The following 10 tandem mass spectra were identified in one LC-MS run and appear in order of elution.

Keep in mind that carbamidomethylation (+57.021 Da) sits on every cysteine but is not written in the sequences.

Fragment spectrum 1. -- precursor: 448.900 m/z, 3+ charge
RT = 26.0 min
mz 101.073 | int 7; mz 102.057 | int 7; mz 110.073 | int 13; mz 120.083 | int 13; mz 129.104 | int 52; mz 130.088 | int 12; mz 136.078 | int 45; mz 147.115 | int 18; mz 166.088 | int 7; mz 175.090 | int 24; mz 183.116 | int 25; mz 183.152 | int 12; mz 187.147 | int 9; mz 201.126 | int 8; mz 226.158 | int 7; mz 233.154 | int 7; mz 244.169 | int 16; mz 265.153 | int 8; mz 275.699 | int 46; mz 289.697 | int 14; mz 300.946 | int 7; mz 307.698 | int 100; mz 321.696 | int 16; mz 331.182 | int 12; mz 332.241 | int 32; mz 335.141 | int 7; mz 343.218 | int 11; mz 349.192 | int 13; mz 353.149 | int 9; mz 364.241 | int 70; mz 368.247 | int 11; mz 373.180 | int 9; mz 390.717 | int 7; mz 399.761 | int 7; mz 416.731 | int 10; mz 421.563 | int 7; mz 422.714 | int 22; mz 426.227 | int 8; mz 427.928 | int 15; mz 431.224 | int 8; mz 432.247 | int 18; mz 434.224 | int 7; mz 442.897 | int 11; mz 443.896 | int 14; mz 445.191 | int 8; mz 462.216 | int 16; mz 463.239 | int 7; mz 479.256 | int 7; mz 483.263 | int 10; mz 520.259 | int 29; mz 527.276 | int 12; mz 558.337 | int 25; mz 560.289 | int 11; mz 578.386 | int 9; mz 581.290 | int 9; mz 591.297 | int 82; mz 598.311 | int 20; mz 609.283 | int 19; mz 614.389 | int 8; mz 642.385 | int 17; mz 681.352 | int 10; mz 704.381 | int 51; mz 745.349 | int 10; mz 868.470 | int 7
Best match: QGTTIVM(+15.99)ATHNR
Reliability: 90%
Assigned peaks:
- 426.227: y3
- 527.276: y4
- 598.311: y5
- 745.349: y6
- 373.180: y6²⁺
- 422.714: y7²⁺
- 479.256: y8²⁺
- 581.290: y5-NH3
- 681.352: y6-CH4SO
- 390.717: y7-CH4SO²⁺
- 483.263: b5-H2O
- 520.259: b10-NH3²⁺
- 101.073: a1
- 442.897: parent-H2O³⁺
- 110.073: imm. H

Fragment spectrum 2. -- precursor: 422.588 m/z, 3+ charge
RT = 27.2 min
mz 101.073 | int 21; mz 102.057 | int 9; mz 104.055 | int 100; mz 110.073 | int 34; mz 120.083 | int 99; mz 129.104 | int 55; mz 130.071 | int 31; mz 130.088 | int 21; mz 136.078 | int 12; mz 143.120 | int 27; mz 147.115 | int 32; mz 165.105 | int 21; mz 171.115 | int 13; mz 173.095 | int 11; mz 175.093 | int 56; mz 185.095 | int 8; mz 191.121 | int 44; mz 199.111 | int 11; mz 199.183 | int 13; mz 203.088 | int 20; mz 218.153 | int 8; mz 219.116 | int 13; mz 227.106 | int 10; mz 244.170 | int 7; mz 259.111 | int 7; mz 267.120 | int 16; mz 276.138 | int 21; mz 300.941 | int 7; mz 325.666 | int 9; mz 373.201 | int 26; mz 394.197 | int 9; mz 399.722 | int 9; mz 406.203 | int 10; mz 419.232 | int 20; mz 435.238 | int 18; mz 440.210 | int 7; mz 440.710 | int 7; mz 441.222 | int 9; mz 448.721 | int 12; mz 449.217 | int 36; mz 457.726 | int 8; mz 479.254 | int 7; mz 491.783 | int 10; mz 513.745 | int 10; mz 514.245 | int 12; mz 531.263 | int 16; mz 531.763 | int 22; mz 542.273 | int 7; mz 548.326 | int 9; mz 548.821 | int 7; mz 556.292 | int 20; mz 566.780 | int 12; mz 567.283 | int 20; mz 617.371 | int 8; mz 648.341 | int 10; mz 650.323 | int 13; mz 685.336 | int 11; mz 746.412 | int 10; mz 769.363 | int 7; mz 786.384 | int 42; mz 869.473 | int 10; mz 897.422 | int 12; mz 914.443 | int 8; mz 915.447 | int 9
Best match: AVIIATGAEHRK
Reliability: 90%
Assigned peaks:
- 147.115: y1
- 399.722: y7²⁺
- 869.473: y8
- 435.238: y8²⁺
- 491.783: y9²⁺
- 548.326: y10²⁺
- 171.115: b2
- 129.104: y1-H2O
- 130.088: y1-NH3
- 143.120: a2
- 102.057: imm. E
- 110.073: imm. H
Further peaks fit a co-eluting peptide: MAFQTEHSNAK, charge 3, m/z 421.87; its peaks: b2 203.088, y2 218.153, y4 419.232, y5 556.292, y6 685.336, y7 786.384, y8 914.443

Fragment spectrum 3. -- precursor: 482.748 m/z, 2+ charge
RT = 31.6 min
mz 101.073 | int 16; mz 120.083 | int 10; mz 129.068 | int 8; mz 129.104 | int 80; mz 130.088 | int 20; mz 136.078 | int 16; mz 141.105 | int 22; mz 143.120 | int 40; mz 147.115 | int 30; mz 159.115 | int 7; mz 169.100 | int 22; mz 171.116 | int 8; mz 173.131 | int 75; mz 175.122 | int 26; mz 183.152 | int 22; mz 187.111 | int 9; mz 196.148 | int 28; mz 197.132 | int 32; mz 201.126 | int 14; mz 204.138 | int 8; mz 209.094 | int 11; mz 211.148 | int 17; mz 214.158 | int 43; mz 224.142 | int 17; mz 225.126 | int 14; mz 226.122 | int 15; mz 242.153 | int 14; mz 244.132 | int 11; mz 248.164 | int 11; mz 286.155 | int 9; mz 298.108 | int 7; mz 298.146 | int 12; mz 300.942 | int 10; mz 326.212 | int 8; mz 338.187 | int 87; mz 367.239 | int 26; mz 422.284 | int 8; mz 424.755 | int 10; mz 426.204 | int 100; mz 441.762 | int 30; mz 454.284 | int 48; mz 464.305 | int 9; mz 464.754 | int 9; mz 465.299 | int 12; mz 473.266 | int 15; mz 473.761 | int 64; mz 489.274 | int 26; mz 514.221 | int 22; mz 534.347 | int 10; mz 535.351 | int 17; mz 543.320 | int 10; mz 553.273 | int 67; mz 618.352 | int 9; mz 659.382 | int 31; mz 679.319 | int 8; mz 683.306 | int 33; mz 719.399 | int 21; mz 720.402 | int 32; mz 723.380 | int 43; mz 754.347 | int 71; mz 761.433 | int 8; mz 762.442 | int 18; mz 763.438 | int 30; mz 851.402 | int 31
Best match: LPAETDYR
Reliability: 95%
Assigned peaks:
- 175.122: y1
- 338.187: y2
- 683.306: y5
- 754.347: y6
- 851.402: y7
- 426.204: y7²⁺
- 211.148: b2
- 183.152: a2
- 298.146: internal PAE
- 514.221: internal PAETD
- 136.078: imm. Y

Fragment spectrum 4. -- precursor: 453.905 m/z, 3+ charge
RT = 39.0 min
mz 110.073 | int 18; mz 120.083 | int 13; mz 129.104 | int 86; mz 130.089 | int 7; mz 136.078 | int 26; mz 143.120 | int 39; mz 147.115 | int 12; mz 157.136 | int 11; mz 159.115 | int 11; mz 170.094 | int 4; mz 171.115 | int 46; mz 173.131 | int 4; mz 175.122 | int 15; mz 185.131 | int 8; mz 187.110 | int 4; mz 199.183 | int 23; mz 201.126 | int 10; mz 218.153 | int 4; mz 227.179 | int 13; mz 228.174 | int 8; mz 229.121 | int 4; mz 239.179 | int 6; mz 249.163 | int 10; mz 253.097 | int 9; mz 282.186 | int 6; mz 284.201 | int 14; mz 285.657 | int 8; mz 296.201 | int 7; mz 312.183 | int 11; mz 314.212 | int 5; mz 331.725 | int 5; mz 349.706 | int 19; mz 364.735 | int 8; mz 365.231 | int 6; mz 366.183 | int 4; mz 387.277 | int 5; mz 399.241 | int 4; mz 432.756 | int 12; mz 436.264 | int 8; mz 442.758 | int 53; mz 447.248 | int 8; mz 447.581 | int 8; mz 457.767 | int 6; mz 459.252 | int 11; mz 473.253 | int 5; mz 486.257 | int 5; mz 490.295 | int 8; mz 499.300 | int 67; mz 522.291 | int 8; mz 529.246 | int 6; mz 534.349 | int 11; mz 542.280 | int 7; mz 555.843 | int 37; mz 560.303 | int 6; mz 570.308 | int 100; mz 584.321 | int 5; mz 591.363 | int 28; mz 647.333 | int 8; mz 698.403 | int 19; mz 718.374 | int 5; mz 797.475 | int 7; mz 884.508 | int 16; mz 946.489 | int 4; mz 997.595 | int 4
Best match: YLHDLASTFHR
Reliability: 90%
Assigned peaks:
- 175.122: y1
- 312.183: y2
- 459.252: y3
- 560.303: y4
- 647.333: y5
- 718.374: y6
- 946.489: y8
- 542.280: y9²⁺
- 529.246: b4
- 249.163: a2
- 110.073: imm. H
- 120.083: imm. F
- 136.078: imm. Y

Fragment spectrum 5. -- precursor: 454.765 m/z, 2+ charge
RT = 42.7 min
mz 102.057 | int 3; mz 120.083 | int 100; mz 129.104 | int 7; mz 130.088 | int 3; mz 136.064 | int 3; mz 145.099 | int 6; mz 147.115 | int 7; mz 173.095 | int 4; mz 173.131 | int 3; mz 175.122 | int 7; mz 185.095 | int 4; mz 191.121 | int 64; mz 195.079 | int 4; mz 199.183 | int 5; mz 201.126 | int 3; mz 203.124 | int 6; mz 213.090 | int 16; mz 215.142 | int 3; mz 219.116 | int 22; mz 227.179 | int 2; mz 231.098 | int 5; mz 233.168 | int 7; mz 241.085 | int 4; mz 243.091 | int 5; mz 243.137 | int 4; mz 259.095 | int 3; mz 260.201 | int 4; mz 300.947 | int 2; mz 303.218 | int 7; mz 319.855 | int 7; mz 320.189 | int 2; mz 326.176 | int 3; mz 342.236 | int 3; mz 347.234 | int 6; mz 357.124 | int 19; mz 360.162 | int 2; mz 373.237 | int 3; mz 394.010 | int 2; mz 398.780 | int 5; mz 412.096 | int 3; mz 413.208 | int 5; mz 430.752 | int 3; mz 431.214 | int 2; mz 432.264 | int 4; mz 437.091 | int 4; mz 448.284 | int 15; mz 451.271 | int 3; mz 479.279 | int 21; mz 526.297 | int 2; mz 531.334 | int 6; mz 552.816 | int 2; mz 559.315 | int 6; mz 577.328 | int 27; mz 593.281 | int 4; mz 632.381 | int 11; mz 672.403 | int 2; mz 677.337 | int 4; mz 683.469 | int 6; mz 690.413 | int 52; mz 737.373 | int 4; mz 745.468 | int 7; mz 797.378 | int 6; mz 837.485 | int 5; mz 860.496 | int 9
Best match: AFIETSLK
Reliability: 99%
Assigned peaks:
- 147.115: y1
- 260.201: y2
- 347.234: y3
- 448.284: y4
- 577.328: y5
- 690.413: y6
- 837.485: y7
- 219.116: b2
- 129.104: y1-H2O
- 130.088: y1-NH3
- 559.315: y5-H2O
- 672.403: y6-H2O
- 191.121: a2
- 173.131: internal SL-CO
- 201.126: internal SL
- 215.142: internal IE-CO
- 243.137: internal IE
- 102.057: imm. E
- 120.083: imm. F
Further peaks fit a co-eluting peptide: EEFPDLTVEKR, charge 3, m/z 454.91; its peaks: y1 175.122, b2 259.095, y2 303.218, y3 432.264, y4 531.334, y5 632.381, y6 745.468, y7 860.496

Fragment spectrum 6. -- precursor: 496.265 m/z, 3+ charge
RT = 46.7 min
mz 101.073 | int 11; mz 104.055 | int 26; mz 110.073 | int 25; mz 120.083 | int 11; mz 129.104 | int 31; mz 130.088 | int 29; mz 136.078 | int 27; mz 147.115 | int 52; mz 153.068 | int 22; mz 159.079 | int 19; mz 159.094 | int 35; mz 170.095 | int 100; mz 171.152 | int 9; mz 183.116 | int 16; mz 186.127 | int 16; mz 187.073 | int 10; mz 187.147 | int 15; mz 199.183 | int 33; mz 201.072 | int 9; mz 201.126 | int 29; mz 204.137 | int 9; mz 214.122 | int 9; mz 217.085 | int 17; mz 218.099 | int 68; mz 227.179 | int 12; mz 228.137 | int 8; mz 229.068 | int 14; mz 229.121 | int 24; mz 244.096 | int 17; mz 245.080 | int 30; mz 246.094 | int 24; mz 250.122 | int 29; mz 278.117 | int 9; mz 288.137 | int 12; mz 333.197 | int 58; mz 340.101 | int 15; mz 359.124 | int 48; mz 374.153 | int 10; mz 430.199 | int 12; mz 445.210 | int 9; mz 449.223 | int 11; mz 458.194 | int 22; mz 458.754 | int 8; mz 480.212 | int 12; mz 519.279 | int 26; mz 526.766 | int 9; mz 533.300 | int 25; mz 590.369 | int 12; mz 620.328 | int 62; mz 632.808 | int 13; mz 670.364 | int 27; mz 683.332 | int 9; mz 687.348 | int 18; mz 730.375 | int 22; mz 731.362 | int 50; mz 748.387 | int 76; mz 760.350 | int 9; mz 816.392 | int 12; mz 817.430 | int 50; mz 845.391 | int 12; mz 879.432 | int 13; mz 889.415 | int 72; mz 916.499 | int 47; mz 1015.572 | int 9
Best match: IDENVVFHSLGEK
Reliability: 99%
Assigned peaks:
- 147.115: y1
- 533.300: y5
- 670.364: y6
- 817.430: y7
- 916.499: y8
- 458.754: y8²⁺
- 1015.572: y9
- 687.348: y12²⁺
- 229.121: b2
- 129.104: y1-H2O
- 130.088: y1-NH3
- 201.126: a2
- 359.124: internal DEN
- 458.194: internal DENV
- 110.073: imm. H
- 120.083: imm. F
Further peaks fit a co-eluting peptide: NMQTWWK, charge 2, m/z 497.24; its peaks: b2 246.094, y2 333.197, b3 374.153, y3 519.279, y4 620.328, y5 748.387, y6 879.432

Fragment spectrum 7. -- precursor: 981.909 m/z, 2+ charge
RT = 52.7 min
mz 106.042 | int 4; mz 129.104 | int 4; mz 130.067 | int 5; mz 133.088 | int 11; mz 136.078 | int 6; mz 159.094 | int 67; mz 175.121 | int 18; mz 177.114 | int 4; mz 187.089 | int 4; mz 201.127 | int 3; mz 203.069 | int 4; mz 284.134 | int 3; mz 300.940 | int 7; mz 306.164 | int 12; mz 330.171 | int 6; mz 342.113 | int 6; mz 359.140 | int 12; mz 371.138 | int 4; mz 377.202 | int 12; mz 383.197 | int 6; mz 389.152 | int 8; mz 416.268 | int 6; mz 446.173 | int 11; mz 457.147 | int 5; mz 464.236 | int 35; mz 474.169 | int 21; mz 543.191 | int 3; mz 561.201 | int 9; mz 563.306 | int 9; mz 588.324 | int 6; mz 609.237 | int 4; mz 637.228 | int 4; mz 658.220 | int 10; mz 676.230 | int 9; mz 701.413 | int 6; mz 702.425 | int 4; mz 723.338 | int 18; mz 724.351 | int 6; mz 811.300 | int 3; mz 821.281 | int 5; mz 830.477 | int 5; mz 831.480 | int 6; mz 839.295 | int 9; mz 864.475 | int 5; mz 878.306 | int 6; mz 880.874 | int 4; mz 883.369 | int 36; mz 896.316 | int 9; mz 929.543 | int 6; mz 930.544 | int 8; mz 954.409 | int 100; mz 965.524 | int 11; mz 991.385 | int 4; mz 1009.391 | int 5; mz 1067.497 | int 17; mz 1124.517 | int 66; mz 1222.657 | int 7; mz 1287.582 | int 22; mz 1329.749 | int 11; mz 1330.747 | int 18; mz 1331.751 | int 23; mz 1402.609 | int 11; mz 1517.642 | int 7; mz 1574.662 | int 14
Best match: SDWGDDYGIACCVSAMR
Reliability: 99%
Assigned peaks:
- 175.121: y1
- 306.164: y2
- 377.202: y3
- 464.236: y4
- 563.306: y5
- 723.338: y6
- 883.369: y7
- 954.409: y8
- 1067.497: y9
- 1124.517: y10
- 1287.582: y11
- 1402.609: y12
- 1517.642: y13
- 1574.662: y14
- 880.874: y15²⁺
- 203.069: b2
- 389.152: b3
- 446.173: b4
- 561.201: b5
- 676.230: b6
- 839.295: b7
- 896.316: b8
- 371.138: b3-H2O
- 543.191: b5-H2O
- 658.220: b6-H2O
- 821.281: b7-H2O
- 878.306: b8-H2O
- 991.385: b9-H2O
- 811.300: a7
- 359.140: internal DWG
- 474.169: internal DWGD
- 136.078: imm. Y
- 159.094: imm. W

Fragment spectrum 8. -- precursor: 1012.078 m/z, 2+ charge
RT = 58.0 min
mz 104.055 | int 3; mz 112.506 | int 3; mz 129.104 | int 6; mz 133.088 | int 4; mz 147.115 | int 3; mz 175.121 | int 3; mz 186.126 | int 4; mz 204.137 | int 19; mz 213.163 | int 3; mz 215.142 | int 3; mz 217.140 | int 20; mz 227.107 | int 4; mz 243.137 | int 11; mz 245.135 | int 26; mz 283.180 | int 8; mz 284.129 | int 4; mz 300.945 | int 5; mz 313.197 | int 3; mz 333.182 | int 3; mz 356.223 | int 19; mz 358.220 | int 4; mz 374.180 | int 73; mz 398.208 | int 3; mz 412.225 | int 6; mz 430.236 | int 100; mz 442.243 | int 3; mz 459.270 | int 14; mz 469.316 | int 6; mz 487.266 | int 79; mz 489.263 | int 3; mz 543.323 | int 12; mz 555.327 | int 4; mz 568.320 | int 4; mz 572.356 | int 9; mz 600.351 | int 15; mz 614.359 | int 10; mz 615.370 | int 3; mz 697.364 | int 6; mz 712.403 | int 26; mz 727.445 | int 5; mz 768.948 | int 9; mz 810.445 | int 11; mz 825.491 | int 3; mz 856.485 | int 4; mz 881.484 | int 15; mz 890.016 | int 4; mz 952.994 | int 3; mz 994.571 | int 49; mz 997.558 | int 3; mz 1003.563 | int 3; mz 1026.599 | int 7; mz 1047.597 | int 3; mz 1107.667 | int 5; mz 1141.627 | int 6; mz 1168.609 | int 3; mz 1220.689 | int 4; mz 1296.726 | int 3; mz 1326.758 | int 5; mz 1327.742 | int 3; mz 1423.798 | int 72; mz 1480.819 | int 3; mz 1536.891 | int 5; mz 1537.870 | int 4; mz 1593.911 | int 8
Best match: MIELLPGKDGLEIALPEGK
Reliability: 99%
Assigned peaks:
- 147.115: y1
- 204.137: y2
- 333.182: y3
- 430.236: y4
- 543.323: y5
- 614.359: y6
- 727.445: y7
- 856.485: y8
- 1026.599: y10
- 1141.627: y11
- 1326.758: y13
- 1423.798: y14
- 712.403: y14²⁺
- 1536.891: y15
- 768.948: y15²⁺
- 825.491: y16²⁺
- 890.016: y17²⁺
- 245.135: b2
- 374.180: b3
- 487.266: b4
- 600.351: b5
- 997.558: b9
- 1480.819: b14
- 1593.911: b15
- 129.104: y1-H2O
- 186.126: y2-H2O
- 412.225: y4-H2O
- 217.140: a2
- 459.270: a4
- 572.356: a5
- 1003.563: parent-NH3²⁺
- 215.142: internal IE-CO
- 227.107: internal PE
- 243.137: internal IE
- 283.180: internal PGK
- 284.129: internal PEG
- 356.223: internal IEL
- 398.208: internal PGKD
- 568.320: internal PGKDGL
- 104.055: imm. M

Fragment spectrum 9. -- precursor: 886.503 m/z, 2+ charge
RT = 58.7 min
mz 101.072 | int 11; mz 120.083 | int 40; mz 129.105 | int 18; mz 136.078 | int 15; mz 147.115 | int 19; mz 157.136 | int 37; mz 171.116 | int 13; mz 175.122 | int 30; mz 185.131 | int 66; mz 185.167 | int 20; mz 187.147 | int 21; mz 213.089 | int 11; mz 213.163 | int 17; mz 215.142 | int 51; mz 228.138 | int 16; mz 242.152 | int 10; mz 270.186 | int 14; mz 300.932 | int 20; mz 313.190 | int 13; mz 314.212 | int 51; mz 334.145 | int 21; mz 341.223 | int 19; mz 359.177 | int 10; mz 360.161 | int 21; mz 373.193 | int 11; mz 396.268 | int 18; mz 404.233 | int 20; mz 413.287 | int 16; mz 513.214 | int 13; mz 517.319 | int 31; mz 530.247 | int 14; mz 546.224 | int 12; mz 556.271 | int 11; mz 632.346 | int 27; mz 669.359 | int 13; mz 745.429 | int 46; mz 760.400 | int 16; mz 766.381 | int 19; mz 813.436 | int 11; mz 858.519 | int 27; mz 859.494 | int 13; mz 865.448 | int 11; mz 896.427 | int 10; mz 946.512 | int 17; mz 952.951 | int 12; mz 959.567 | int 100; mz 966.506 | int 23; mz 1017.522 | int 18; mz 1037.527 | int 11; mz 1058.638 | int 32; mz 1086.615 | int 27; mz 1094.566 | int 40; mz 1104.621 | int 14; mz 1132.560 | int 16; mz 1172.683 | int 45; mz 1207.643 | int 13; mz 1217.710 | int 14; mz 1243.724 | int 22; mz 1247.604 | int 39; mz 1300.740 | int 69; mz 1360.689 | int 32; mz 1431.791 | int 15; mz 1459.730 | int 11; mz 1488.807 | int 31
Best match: IAVGMGANVTILDISAAR
Reliability: 99%
Assigned peaks:
- 175.122: y1
- 404.233: y4
- 517.319: y5
- 632.346: y6
- 745.429: y7
- 858.519: y8
- 959.567: y9
- 1058.638: y10
- 1172.683: y11
- 1243.724: y12
- 1300.740: y13
- 1431.791: y14
- 1488.807: y15
- 185.131: b2
- 341.223: b4
- 813.436: b9
- 157.136: a2
- 171.116: internal AV
- 187.147: internal TI-CO
- 215.142: internal TI
- 228.138: internal AVG
- 314.212: internal VTI

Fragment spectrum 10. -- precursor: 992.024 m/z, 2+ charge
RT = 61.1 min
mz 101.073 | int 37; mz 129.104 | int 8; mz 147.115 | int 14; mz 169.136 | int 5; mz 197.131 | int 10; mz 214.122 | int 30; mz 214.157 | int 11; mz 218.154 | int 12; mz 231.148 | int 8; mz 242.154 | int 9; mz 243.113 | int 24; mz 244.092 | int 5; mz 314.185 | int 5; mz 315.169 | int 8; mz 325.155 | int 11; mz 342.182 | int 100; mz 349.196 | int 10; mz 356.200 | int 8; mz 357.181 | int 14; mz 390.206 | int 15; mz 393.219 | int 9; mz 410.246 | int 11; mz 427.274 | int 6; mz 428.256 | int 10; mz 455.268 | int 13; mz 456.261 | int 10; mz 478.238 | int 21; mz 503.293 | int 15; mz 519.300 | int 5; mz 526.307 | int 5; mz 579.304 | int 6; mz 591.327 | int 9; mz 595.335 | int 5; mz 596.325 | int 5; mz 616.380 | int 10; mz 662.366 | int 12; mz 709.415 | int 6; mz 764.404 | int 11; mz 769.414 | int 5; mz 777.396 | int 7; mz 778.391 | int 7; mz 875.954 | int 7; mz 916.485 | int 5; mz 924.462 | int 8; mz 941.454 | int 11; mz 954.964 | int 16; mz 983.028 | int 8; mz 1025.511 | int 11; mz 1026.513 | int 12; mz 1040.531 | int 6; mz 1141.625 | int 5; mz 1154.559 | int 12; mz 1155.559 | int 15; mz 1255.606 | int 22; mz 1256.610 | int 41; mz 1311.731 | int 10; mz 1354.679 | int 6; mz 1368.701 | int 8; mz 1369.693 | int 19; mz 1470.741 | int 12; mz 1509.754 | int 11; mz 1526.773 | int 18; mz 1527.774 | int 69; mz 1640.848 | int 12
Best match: LAGDVPTWNLFGWHIEK
Reliability: 90%
Assigned peaks:
- 147.115: y1
- 526.307: y4
- 769.414: y6
- 916.485: y7
- 764.404: y12²⁺
- 242.154: b3
- 357.181: b4
- 129.104: y1-H2O
- 214.157: a3
- 983.028: parent-H2O²⁺
Further peaks fit a co-eluting peptide: VNQIGTLTETFDAIEMAK, charge 2, m/z 991.02; its peaks: b2 214.122, y2 218.154, b3 342.182, y3 349.196, b4 455.268, y4 478.238, y5 591.327, y6 662.366, y7 777.396, y8 924.462, y9 1025.511, y10 1154.559, y11 1255.606, y12 1368.701, y14 1526.773

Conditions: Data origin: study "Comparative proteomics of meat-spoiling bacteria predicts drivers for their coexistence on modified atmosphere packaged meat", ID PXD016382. Cleaved with trypsin. Instrument and fragmentation method: Q Exactive HF-X, HCD.